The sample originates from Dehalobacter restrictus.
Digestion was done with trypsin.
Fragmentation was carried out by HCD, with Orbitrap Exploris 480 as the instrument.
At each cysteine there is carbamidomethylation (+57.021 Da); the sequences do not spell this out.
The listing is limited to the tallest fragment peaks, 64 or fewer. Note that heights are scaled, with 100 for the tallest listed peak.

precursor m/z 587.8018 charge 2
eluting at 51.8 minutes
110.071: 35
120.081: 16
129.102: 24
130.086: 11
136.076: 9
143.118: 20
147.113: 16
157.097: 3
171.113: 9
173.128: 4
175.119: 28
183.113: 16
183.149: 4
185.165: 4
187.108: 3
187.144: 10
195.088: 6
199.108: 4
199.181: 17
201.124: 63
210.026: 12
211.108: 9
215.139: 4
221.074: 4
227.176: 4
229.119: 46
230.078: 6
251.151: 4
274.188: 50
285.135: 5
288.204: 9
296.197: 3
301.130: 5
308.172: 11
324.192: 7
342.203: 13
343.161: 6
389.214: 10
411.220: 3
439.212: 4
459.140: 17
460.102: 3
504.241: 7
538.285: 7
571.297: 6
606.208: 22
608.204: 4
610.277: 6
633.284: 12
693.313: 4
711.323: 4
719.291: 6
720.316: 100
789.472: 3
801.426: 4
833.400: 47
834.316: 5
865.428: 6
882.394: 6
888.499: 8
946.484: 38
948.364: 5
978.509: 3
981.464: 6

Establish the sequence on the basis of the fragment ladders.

Precursor: m/z 587.8018; charge: 2+; neutral mass: 1173.589 Da.

Start at 19.018 (water plus a proton) and follow the y series from the C-terminus:
y1 175.119: +156.101 = R
y2 274.188: +99.069 = V
y3 389.214: +115.026 = D
y4 504.241: +115.027 = D
y5 633.284: +129.043 = E
y6 720.316: +87.032 = S
y7 833.400: +113.084 = L/I
y8 946.484: +113.084 = L/I
Subtracting the last y ion from MH+: 228.11 = a gap that may be D + L/I, or E + V, or M + P (this step gives no order)

Beginning at a proton (1.007), read the b ions from the N-terminus:
b2 229.119: +228.112 = a gap that may be D + L/I, or E + V, or M + P (this step gives no order)
b3 342.203: +113.084 = L/I

Putting the steps together: [228.112 Da]LLSEDDVR. This is not a full sequence. Leu and Ile weigh the same, so both are written L.

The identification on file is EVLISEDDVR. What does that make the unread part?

EV accounts for the 228.112 gap (calc. 228.111).
Calculated mass 1173.588 Da; observed 1173.589 Da.

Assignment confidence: 99%
Matched peaks: 175.119 (y1); 199.181 (int. LI-CO); 201.124 (a2); 211.108 (b2-H2O); 227.176 (int. LI); 229.119 (b2); 274.188 (y2); 324.192 (b3-H2O); 342.203 (b3); 389.214 (y3); 504.241 (y4); 633.284 (y5); 720.316 (y6); 833.400 (y7); 946.484 (y8)